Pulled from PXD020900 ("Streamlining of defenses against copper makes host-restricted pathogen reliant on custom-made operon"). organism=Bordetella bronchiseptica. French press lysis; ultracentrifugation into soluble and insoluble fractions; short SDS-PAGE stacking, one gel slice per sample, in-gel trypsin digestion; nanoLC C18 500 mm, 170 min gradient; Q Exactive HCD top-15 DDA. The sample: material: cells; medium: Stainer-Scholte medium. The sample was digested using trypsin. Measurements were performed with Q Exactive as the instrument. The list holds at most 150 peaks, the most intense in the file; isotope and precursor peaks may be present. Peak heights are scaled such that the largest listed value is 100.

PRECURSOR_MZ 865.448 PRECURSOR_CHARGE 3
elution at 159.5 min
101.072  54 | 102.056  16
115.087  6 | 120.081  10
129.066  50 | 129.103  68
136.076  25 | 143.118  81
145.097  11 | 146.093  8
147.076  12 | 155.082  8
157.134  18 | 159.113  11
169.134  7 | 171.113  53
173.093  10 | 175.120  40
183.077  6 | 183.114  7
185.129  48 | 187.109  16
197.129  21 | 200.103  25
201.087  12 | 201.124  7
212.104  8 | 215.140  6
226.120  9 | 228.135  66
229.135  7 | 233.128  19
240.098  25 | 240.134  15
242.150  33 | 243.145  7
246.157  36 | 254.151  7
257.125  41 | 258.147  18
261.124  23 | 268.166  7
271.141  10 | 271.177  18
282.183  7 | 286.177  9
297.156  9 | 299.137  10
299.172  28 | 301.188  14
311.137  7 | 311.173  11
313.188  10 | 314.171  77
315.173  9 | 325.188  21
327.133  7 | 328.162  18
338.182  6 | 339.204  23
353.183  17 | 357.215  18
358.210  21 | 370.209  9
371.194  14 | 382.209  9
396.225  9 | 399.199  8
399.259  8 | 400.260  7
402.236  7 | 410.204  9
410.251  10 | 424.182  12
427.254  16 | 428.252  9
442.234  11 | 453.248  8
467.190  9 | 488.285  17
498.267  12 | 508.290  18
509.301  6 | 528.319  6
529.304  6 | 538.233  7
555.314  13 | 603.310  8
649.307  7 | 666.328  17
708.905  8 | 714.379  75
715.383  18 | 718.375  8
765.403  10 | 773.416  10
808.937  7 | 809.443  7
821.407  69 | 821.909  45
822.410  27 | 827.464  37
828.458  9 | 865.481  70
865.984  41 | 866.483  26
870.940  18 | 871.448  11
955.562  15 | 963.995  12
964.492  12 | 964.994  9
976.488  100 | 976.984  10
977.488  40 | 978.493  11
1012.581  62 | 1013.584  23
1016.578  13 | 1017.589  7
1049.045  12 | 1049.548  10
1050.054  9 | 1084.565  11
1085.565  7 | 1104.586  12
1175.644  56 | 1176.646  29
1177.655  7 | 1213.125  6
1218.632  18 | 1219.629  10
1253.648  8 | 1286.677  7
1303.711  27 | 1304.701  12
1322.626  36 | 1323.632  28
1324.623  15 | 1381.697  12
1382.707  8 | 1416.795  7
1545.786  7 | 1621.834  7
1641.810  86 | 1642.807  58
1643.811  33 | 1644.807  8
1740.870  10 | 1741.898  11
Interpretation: AVGAQAGLSVVPYYNKPNQEGIYR
Chance of being right: 0.99
Intensity explained: 44% | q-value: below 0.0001 | Order taken from the database: A1-V2, G7-L8, S9-V10, P12-Y13, P17-E20, G21-I22
Interpreted peaks:
101.07  imm Q
102.06  imm E
136.08  imm Y
143.12  a2
171.11  b2
175.12  y1
228.14  b3
240.13  int(GLS-H2O)
242.15  int(AGL)
257.13  int(GAQ)
258.15  int(GLS)
268.17  int(SVV-H2O)
271.14  int(AQA)
271.18  a4
286.18  int(SVV)
299.17  b4
328.16  int(GAQA)
338.18  y2
357.22  int(GLSV)
370.21  int(QAGL)
399.26  int(LSVV)
410.20  b5-NH3
498.27  b6
508.29  y4
538.23  int(PYYN)
666.33  int(PYYNK)
821.41  y13^2
821.91  y13^2 iso1
822.41  y13^2 iso2
870.94  y14^2
871.45  y14^2 iso1
964.00  y16^2
964.49  y16^2 iso1
964.99  y16^2 iso2
976.49  y8
977.49  y8 iso1
978.49  y8 iso2
1049.05  y18^2
1049.55  y18^2 iso1
1050.05  y18^2 iso2
1084.57  y19^2
1104.59  y9
1218.63  y10
1219.63  y10 iso1
1253.65  y23-NH3^2
1381.70  y11
1382.71  y11 iso1
1641.81  y13
1642.81  y13 iso1
1643.81  y13 iso2
1644.81  y13 iso3
1740.87  y14